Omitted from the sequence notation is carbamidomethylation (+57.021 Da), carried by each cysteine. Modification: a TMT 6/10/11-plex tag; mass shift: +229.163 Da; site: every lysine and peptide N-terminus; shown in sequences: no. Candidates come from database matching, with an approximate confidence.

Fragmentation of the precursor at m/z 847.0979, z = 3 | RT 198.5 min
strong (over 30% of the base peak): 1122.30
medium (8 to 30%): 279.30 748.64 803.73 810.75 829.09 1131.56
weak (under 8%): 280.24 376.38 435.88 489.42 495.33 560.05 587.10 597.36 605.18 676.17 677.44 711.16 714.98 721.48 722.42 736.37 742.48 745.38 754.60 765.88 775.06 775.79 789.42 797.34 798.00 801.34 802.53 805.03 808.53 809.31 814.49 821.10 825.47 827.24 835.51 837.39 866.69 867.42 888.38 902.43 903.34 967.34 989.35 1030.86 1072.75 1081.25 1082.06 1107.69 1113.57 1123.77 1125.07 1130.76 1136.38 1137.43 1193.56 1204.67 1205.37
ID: ETNNSLTFGPEEALAEQTVFL, 90%
Calculated mass: 2538.2693 Da
Share of listed intensity explained: 44%
Bond coverage: 7 of 20
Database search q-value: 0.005
Measured neutral mass: 2538.272 Da
Order taken from the database: E1-L6, T7-F8, P10-A13, L14-A15, E16-V19
Peak identities: 1122.30 b19-H2O^2, 810.75 b13^2, 279.30 y2, 1204.67 b20^2, 1136.38 b8, 888.38 b6, 789.42 y7-H2O, 736.37 y6, 1193.56 b9, 1137.43 b8 13C

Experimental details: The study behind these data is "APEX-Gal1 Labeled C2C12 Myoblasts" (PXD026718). Source organism: Mus musculus. Lysate methanol-precipitated, dissolved in urea, reduced with TCEP, alkylated with iodoacetamide, biotinylated proteins enriched on streptavidin beads, trypsin digested, TMT labeled and pooled; EASY PepMap RSLC C18 nanoLC on Orbitrap Fusion Tribrid. Sample conditions: strain: C2C12; material: myoblast cells; treatment: APEX-galectin-1 proximity labeling; extract: streptavidin enrichment of biotinylated proteins. Proteolytic enzyme: trypsin. Note that the data were acquired on Orbitrap Fusion with CID fragmentation. Fragment tolerance: 0.5 m/z.